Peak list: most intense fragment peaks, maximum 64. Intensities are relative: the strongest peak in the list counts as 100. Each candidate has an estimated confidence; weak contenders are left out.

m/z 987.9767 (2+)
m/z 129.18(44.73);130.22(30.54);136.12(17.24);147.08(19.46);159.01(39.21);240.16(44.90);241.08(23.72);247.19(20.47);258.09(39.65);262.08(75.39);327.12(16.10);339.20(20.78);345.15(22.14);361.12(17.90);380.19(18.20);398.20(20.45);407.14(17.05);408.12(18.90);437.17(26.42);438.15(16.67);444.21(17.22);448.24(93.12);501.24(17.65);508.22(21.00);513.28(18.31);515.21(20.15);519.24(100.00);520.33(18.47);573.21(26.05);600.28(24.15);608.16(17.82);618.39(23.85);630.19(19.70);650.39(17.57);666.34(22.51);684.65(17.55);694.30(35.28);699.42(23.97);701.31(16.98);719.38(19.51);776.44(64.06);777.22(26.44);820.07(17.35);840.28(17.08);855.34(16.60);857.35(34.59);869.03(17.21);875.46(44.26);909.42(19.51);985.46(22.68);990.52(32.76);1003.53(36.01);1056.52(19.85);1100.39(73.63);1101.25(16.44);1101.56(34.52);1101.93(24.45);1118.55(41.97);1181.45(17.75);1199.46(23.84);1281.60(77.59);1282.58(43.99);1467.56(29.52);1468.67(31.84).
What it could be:
  KESYWYQDVGTVASVDK - 0.99
Modifications: none; Molecular formula: C89H131N21O30; Calculated monoisotopic mass: 1973.9371 Da; Bond coverage: 15 of 16; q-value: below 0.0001; Measured neutral mass: 1973.939 Da; Order taken from the database: K1-E2
Peaks accounted for: {"147.08": "y1", "262.08": "y2", "361.12": "y3", "448.24": "y4", "519.24": "y5", "618.39": "y6", "719.38": "y7", "776.44": "y8", "875.46": "y9", "990.52": "y10", "1118.55": "y11", "1281.60": "y12", "1467.56": "y13", "258.09": "b2", "345.15": "b3", "508.22": "b4", "694.30": "b5", "857.35": "b6", "985.46": "b7", "1100.39": "b8", "1199.46": "b9", "501.24": "y5-18", "701.31": "y7-18", "240.16": "b2-18", "327.12": "b3-18", "840.28": "b6-17", "1181.45": "b9-18", "666.34": "a5", "600.28": "y6-18 or b9^2+", "136.12": "Imm-Y", "159.01": "Imm-W", "520.33": "y5 isotope", "1101.25": "b8 isotope", "1282.58": "y12 isotope", "1468.67": "y13 isotope"}

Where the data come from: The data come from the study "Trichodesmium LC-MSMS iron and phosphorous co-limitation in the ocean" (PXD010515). Sample species: Trichodesmium erythraeum IMS101. Conditions of this sample: strain: IMS101. Protein digestion was performed with trypsin. Source instrument: Orbitrap Fusion. Fragment masses are of low resolution, good to about 0.5 m/z.